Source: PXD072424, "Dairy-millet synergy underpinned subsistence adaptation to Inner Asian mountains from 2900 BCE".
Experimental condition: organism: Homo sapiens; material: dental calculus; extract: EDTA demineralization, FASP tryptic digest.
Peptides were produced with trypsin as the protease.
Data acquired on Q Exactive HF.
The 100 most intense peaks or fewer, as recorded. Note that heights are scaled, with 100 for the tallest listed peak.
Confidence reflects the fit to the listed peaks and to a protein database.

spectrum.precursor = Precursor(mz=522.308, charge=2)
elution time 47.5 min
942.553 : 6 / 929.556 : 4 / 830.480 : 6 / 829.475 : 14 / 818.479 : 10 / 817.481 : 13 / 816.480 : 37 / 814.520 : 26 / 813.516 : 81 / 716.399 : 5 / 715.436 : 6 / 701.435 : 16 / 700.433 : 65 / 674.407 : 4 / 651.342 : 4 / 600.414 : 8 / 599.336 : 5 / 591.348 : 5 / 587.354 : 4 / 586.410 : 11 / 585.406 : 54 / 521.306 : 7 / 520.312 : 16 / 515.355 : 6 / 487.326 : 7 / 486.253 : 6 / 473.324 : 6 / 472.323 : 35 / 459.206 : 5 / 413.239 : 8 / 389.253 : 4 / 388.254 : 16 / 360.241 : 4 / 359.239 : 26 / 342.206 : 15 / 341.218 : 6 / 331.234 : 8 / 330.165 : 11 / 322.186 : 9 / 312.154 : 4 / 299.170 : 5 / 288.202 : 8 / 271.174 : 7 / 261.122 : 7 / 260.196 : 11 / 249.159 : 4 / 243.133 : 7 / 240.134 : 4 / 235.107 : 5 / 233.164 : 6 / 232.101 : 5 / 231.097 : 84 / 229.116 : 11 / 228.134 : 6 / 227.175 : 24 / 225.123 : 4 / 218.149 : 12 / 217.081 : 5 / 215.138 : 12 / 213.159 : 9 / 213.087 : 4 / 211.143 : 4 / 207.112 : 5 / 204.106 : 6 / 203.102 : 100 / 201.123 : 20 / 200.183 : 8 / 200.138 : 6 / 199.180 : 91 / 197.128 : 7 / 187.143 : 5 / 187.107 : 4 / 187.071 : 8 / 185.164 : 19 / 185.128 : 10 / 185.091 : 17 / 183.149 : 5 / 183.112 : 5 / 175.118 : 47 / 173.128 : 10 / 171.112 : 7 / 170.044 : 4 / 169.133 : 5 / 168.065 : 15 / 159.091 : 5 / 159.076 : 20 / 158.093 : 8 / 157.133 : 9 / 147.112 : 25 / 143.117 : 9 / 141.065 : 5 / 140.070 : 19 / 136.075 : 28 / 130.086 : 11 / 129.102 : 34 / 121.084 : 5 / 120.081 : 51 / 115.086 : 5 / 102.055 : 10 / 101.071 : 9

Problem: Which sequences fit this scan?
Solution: TELDLIALR [99%]

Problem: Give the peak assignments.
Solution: 102.055 = immonium E, 158.093 = y1-NH3, 175.118 = y1, 203.102 = a2, 204.106 = a2 13C, 213.087 = b2-H2O, 231.097 = b2, 232.101 = b2 13C, 271.174 = y2-NH3, 288.202 = y2, 342.206 = y6-NH3++, 359.239 = y3, 360.241 = y3 13C, 413.239 = int(DLIA), 459.206 = b4, 472.323 = y4, 473.324 = y4 13C, 585.406 = y5, 586.410 = y5 13C, 700.433 = y6, 701.435 = y6 13C, 813.516 = y7, 814.520 = y7 13C, 942.553 = y8

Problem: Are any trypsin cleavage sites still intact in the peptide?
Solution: Zero.

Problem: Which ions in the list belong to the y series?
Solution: y1, y2, y3, y4, y5, y6, y7 and y8.

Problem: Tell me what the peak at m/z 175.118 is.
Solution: What appears at m/z 175.118 is y1, namely the last residue (R), charge 1+.

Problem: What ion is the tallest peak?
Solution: The annotation at m/z 203.102 is a2, which stands for the first 2 residues (TE), charge 1+, minus CO.